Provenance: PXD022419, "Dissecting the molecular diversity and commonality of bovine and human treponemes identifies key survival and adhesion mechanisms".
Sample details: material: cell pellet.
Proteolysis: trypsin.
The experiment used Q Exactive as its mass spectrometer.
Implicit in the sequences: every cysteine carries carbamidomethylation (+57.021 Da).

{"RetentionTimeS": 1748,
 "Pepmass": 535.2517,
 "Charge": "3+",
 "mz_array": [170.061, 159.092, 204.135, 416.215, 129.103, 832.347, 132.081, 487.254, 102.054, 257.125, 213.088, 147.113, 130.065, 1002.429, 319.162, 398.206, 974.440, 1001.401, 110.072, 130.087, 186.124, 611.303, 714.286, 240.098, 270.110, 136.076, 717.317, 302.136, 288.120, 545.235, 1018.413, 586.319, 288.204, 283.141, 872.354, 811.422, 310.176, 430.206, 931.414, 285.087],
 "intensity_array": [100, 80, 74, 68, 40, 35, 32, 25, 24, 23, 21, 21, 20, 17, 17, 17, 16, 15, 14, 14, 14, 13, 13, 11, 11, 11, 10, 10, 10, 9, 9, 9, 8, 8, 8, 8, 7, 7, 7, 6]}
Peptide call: WDGRTDTGEVAPDGK (firm, 99%)
Mods: none
Theoretical neutral mass: 1602.7274 Da
Precursor error: +3.6 ppm
Cleavages seen: 6 of 14
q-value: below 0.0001
Observed mass: 1602.733 Da
Order taken from the database: W1-E9
Fragment annotation:
159.092 → Imm-W
204.135 → y2
416.215 → y4
129.103 → y1-H2O
487.254 → y5
102.054 → Imm-E
213.088 → int PD
147.113 → y1
319.162 → y3
398.206 → y4-H2O
1001.401 → b9-NH3
130.087 → y1-NH3
186.124 → y2-H2O
714.286 → b6-NH3
270.110 → int PDG
302.136 → y3-NH3
288.120 → int TGE
1018.413 → b9
586.319 → y6
872.354 → b8-NH3
430.206 → int DGRT